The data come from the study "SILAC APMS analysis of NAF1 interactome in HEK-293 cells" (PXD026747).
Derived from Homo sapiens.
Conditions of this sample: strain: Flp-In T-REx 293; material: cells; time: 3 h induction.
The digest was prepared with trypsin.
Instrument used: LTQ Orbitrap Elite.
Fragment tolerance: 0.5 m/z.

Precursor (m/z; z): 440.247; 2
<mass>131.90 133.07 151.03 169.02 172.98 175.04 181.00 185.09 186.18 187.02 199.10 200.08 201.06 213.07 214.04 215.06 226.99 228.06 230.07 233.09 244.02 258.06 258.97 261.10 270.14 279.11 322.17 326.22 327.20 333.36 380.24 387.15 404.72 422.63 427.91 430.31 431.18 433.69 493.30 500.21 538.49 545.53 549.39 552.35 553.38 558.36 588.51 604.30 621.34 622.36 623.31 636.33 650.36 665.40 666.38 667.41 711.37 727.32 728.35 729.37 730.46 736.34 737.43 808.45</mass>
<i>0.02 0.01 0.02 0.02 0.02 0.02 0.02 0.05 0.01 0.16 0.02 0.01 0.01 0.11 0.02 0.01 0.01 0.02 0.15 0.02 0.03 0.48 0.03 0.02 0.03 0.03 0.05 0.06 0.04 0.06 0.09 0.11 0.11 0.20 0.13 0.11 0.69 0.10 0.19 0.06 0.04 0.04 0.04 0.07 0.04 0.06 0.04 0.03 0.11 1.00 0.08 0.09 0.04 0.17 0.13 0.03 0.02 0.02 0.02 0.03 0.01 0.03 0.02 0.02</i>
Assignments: 279.11 [y2 +QK[+4.0251]] | 380.24 [y3 +T] | 493.30 [y4 +L] | 622.36 [y5 +E] | 808.45 [y6 +W] | 404.72 [y6++] | 258.06 [b2 +AW] | 387.15 [b3 +E] | 500.21 [b4 +L] | 729.37 [b6 +TQ] | 261.10 [y2-H2O] | 604.30 [y5-H2O] | 711.37 [b6-H2O] | 230.07 [a2] | 431.18 [precursor-H2O++] | 623.31 [y5 13C] | 730.46 [b6 13C]
Putative IDs:
1. AWELTQK[+4.0251], firm
PTMs: a SILAC label on K7
Intensity explained: 56%
Protein: Glycogen phosphorylase, liver form (PYGL, P06737)
Residues: 365-371
Protein's organism: Homo sapiens
Neutral mass: 878.479 Da
Stretches of unproven order: none